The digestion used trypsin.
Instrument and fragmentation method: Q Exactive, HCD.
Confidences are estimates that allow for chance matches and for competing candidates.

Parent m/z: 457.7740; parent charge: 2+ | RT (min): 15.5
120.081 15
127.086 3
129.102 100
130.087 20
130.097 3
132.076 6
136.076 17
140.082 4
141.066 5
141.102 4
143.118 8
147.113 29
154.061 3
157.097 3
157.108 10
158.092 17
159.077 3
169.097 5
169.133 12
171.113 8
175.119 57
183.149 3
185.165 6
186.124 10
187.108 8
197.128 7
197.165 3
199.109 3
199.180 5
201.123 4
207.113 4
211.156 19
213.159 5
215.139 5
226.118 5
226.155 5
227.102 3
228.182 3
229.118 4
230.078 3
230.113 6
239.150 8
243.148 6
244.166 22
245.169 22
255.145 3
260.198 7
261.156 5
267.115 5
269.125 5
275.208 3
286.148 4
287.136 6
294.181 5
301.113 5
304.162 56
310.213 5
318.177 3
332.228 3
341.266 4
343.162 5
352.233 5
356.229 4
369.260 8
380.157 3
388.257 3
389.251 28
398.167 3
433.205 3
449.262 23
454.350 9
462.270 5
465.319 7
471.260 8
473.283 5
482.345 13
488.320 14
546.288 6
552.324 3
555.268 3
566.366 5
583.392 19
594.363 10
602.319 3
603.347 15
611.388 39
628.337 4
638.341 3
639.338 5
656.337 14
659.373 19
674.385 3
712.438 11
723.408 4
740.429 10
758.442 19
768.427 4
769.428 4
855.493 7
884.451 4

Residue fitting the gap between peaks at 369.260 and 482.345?
The interval measures 113.085 and matches leucine or isoleucine (L/I), residue mass 113.084.

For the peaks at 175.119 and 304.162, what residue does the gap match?
The gap amounts to 129.043; the matching residue is glutamate (E) at residue mass 129.043.

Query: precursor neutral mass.
Using (m/z − 1.00728) × 2, the mass is 913.533 Da.

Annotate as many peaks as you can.
175.119 -> y(1)+; 304.162 -> y(2)+; 433.205 -> y(3)+; 546.288 -> y(4)+; 659.373 -> y(5)+; 758.442 -> y(6)+; 369.260 -> b(3)+; 482.345 -> b(4)+; 611.388 -> b(5)+; 740.429 -> b(6)+; 157.108 -> y(1)-H2O+; 158.092 -> y(1)-NH3+; 286.148 -> y(2)-H2O+; 287.136 -> y(2)-NH3+; 239.150 -> b(2)-NH3+; 352.233 -> b(3)-NH3+; 465.319 -> b(4)-NH3+; 594.363 -> b(5)-NH3+; 723.408 -> b(6)-NH3+; 228.182 -> a(2)+; 341.266 -> a(3)+; 454.350 -> a(4)+; 583.392 -> a(5)+; 712.438 -> a(6)+; 449.262 -> prec-NH3++

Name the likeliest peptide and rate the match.
RVLLEER (0.99)